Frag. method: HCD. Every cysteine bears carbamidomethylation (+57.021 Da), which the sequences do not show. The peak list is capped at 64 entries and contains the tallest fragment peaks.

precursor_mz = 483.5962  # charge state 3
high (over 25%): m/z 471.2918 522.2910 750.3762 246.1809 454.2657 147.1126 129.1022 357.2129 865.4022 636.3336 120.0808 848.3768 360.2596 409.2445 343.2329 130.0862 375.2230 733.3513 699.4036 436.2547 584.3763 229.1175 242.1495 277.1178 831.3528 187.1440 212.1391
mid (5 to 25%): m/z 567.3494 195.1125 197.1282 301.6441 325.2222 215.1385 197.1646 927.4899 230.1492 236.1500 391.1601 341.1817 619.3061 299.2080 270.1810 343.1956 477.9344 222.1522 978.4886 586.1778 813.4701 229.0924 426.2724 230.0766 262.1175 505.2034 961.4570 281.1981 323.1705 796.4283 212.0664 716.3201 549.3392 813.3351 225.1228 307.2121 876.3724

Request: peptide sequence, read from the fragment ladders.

The 3+ precursor ion, m/z 483.5962, has neutral mass 1447.767 Da.

y series read C-terminus first; origin at water plus a proton (19.018):
y1 147.1126: +128.0948 = K
y2 246.1809: +99.0683 = V
y3 375.2230: +129.0421 = E
y4 522.2910: +147.0680 = F
y5 636.3336: +114.0426 = N
y6 750.3762: +114.0426 = N
y7 865.4022: +115.0260 = D
y8 978.4886: +113.0864 = L/I
Mass difference, last y ion to MH+: 470.29 = a gap of unknown composition

b ions read from the N-terminal end; the starting point is a proton (1.007):
b2 230.1492: +229.1419 = a gap (could be K + T, in either order)
b3 343.2329: +113.0837 = L/I
b4 471.2918: +128.0589 = Q
b5 584.3763: +113.0845 = L/I
b6 699.4036: +115.0273 = D
b8 927.4899: +228.0863 = a gap (could be M + P, or N + N, in either order)

Together the steps give [gap 229.1419]LQLDNNFEVK, with each open stretch written as its mass. L is written for L/I.

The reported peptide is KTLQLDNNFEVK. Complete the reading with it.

229.1419: KT, 229.143 by calculation
Whole peptide: calculated 1447.767 Da, measured 1447.767.

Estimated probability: 99%
Ion assignments: y1 +K at 147.1126 | y2 +V at 246.1809 | y3 +E at 375.2230 | y4 +F at 522.2910 | y5 +N at 636.3336 | y6 +N at 750.3762 | y7 +D at 865.4022 | y8 +L at 978.4886 | b2 +KT at 230.1492 | b3 +L at 343.2329 | b4 +Q at 471.2918 | b4(2+) at 236.1500 | b5 +L at 584.3763 | b6 +D at 699.4036 | b8 +NN at 927.4899 | y1-H2O at 129.1022 | y1-NH3 at 130.0862 | y3-H2O at 357.2129 | y5-NH3 at 619.3061 | y6-NH3 at 733.3513 | y7-NH3 at 848.3768 | y8-NH3 at 961.4570 | b2-H2O at 212.1391 | b3-H2O at 325.2222 | b4-NH3 at 454.2657 | b5-NH3 at 567.3494 | int TL-CO at 187.1440 | int TL-H2O at 197.1282 | int TL at 215.1385 | int NN at 229.0924 | int LD at 229.1175 | int DN at 230.0766 | int LQ at 242.1495 | int NF at 262.1175 | int FE at 277.1178 | int TLQ at 343.1956 | int NFE at 391.1601 | int NNFE at 505.2034 | immonium F at 120.0808